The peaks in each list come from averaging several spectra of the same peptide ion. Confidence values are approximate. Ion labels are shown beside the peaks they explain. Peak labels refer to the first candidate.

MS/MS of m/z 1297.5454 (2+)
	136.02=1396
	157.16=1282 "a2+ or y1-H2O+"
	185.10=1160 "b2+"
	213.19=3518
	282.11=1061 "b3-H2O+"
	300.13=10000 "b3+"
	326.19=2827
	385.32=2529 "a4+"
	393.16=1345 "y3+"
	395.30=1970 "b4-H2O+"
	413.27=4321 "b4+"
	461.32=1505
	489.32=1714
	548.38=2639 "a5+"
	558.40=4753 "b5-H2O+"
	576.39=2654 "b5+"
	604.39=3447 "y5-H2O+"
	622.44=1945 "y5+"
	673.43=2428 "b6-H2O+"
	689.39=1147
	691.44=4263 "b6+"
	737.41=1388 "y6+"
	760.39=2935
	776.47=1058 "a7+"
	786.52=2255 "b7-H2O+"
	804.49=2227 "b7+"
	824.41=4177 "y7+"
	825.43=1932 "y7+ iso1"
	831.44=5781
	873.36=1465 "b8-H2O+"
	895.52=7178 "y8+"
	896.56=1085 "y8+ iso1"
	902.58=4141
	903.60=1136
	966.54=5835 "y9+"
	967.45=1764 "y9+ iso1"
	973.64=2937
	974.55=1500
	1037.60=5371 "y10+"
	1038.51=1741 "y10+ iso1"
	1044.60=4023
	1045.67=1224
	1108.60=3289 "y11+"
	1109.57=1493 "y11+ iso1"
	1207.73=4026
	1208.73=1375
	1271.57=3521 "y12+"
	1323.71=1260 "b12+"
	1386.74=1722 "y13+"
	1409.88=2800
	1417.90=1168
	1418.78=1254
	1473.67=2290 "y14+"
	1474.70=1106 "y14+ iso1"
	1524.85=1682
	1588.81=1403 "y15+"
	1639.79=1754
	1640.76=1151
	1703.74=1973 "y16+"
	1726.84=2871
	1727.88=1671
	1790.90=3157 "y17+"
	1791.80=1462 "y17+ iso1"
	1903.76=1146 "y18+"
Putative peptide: SPDLYDLSDDSDYAAAASDQTAM[+15.9949]R (high, 99%)
Formula: C106H160N28O46S
Calculated monoisotopic mass: 2593.0762 Da
Bonds covered: 19 of 23
Residues whose order the peaks leave open: S1-P2, Q20-T21, A22-R24

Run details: The sample was obtained from Zea mays. Fragmented using HCD. Fragment masses are of low resolution, good to about 0.5 m/z.